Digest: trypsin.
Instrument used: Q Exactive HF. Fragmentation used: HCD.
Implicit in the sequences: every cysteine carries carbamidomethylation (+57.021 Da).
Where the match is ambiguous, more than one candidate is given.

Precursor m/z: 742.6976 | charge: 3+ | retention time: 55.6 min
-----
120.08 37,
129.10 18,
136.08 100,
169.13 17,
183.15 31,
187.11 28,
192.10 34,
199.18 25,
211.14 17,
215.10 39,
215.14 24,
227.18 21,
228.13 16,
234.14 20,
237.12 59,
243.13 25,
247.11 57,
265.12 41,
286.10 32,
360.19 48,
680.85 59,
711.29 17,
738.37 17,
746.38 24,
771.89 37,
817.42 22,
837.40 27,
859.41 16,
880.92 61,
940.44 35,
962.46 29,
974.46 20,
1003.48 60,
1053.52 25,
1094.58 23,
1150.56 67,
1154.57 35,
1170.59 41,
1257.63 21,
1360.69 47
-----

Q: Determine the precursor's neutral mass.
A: First m/z − 1.00728, then × 3: 2225.071 Da.

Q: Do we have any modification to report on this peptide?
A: Nope.

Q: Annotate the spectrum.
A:
y2 +SK: 234.14
y7: 817.42
y9 +GE: 1003.48
y10 +F: 1150.56
y12 +PI: 1360.69
y12++: 680.85
b2 +YT: 265.12
b16++: 940.44
y1-H2O: 129.10
y15-H2O++: 859.41
b2-H2O: 247.11
b3-H2O: 360.19
a2: 237.12
int. PI-CO: 183.15
int. LL-CO: 199.18
int. PI: 211.14
int. TL: 215.14
int. LL: 227.18
int. LE: 243.13
F immonium: 120.08
Y immonium: 136.08

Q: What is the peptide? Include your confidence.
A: YTLLEMDPIFGEAHDFLSK
Reliability: 0.99